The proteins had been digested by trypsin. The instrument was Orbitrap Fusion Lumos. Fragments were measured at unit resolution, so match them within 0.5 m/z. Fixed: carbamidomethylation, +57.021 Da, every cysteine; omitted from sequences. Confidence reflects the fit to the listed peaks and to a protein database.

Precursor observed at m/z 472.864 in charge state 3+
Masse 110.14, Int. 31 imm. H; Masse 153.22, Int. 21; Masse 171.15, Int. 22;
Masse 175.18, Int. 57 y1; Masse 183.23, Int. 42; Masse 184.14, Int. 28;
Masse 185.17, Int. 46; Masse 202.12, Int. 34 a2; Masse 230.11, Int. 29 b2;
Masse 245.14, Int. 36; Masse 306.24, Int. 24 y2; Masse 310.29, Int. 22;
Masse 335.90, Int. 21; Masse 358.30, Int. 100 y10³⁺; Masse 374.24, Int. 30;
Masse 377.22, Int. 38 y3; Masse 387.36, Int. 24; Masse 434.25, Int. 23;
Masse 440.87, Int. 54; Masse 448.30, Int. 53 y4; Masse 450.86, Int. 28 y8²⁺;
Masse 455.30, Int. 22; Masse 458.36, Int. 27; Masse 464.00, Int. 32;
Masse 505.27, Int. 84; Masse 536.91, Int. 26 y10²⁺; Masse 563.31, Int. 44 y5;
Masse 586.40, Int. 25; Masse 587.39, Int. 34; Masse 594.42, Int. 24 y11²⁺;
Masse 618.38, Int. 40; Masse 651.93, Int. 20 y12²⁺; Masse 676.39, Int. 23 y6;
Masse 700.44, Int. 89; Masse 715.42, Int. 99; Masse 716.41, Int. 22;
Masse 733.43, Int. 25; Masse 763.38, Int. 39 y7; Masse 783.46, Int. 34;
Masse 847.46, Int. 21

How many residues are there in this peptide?
Number of residues: 13.

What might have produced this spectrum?
NDDGDHSLDAAMR
Assignment confidence: 0.99

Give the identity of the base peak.
m/z 358.30 is identified as y10³⁺, representing the last 10 residues (GDHSLDAAMR), charge 3+.

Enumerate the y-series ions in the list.
y1, y2, y3, y4, y5, y6, y7, y8, y10, y11 and y12.